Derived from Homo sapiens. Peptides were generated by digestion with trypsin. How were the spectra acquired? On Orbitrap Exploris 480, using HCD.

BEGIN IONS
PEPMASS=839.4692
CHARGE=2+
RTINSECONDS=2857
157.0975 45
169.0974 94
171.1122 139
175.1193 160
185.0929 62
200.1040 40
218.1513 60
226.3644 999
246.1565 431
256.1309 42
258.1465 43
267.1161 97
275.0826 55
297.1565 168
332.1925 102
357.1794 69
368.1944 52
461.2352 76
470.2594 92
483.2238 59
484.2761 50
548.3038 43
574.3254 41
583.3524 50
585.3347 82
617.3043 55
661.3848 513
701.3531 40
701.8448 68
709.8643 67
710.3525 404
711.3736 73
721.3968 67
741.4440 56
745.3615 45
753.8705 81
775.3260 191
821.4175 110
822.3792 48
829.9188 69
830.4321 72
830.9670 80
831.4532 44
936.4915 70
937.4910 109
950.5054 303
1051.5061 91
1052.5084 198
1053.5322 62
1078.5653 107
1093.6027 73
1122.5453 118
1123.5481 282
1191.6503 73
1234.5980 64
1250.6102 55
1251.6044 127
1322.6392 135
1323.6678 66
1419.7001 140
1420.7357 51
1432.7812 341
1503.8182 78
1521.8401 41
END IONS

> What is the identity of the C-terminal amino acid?
Residue: arginine (R).

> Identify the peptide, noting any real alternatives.
AVADLLQPERPLEAR
How sure: high

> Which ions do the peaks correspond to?
b2	171.11
y1	175.12
y2	246.16
b4	357.18
b5	470.26
y8²⁺	484.28
y9²⁺	548.30
b6	583.35
y5	585.33
y11²⁺	661.38
y6	741.44
parent-NH3²⁺	830.97
b9	937.49
y8-NH3	950.51
y9-NH3	1078.57
b10	1093.60
y10-NH3	1191.65
b13	1432.78
b14	1503.82
Probably mixed in: GLSPAQADSQFLENAK (2+, m/z 838.42): y2 218.15, b3 258.15, y3 332.19, y4 461.24, y9 1051.51, y10 1122.55, y11 1250.61